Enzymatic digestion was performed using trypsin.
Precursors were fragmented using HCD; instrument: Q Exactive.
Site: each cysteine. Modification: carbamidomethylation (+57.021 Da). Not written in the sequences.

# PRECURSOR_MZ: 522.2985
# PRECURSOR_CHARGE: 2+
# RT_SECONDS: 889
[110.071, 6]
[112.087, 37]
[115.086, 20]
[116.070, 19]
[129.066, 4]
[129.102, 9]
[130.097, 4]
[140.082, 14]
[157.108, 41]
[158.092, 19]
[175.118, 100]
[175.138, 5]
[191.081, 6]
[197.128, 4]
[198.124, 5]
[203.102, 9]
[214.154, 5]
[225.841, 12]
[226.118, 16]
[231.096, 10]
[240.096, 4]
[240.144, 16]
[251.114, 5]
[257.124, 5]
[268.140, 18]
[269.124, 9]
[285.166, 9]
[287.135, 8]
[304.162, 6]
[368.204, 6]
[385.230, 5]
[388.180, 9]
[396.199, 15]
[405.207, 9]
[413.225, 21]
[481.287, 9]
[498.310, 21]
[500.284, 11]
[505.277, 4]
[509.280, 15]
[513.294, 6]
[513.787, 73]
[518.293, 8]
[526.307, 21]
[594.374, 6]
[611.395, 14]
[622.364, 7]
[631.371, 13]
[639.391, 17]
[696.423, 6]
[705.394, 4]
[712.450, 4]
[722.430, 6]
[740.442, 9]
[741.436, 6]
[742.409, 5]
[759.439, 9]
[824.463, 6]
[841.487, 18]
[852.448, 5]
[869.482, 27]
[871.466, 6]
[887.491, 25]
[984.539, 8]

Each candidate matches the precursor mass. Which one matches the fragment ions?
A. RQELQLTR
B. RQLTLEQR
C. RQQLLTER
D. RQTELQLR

C, which is RQQLLTER.

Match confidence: confident
Identified fragments: 112.09 (imm. R-NH3), 157.11 (y1-H2O), 158.09 (y1-NH3), 175.12 (y1), 203.10 (int TE-CO), 231.10 (int TE), 257.12 (int QQ), 268.14 (b2-NH3), 285.17 (b2), 287.14 (y2-NH3), 304.16 (y2), 385.23 (a3), 388.18 (y3-NH3), 396.20 (b3-NH3), 405.21 (y3), 413.23 (b3), 498.31 (a4), 500.28 (y4-H2O), 509.28 (b4-NH3), 513.29 (parent-H2O^2+), 513.79 (parent-NH3^2+), 518.29 (y4), 526.31 (b4), 611.40 (a5), 622.36 (b5-NH3), 631.37 (y5), 639.39 (b5), 712.45 (a6), 722.43 (b6-H2O), 740.44 (b6), 742.41 (y6-NH3), 759.44 (y6), 841.49 (a7), 852.45 (b7-NH3), 869.48 (b7), 887.49 (y7)